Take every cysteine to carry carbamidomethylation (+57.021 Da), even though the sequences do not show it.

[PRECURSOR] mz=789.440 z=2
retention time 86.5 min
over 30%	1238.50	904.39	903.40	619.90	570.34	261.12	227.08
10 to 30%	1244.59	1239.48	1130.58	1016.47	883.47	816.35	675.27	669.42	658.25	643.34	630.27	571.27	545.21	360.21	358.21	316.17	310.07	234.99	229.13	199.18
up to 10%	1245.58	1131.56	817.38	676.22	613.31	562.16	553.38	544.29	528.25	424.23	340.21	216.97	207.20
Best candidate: FSVNNISFVPIVNK (99%)
PTMs: none
Molecular formula: C74H116N18O20
Matched intensity: 60%
Cleavages seen: 10 of 13
Protein: CBS domain protein (HMPREF0389_00578, D6GSM0)
Protein positions: 100-113
Protein's organism: Filifactor alocis
Matched peaks:
216.97 → b(2)-H2O+
234.99 → b(2)+
261.12 → y(2)+
316.17 → b(3)-H2O+
360.21 → y(3)+
544.29 → b(5)-H2O+
545.21 → b(5)-NH3+
562.16 → b(5)+
570.34 → y(5)+
571.27 → y(5)+ isotope
658.25 → b(6)-NH3+
669.42 → y(6)+
675.27 → b(6)+
816.35 → y(7)+
817.38 → y(7)+ isotope
903.40 → y(8)+
904.39 → y(8)+ isotope
1016.47 → y(9)+
1130.58 → y(10)+
1131.56 → y(10)+ isotope
1244.59 → y(11)+
1245.58 → y(11)+ isotope

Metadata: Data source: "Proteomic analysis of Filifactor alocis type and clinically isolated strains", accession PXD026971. Material from Filifactor alocis was analysed. Experimental condition: material: cells; medium: fastidious anaerobe agar; time: 3 days; extract: tryptic digest (PreOmics iST). Enzyme used for proteolysis: trypsin. Fragmentation was carried out by HCD, with Orbitrap Fusion as the instrument. MS2 resolution: low (0.5 m/z tolerance).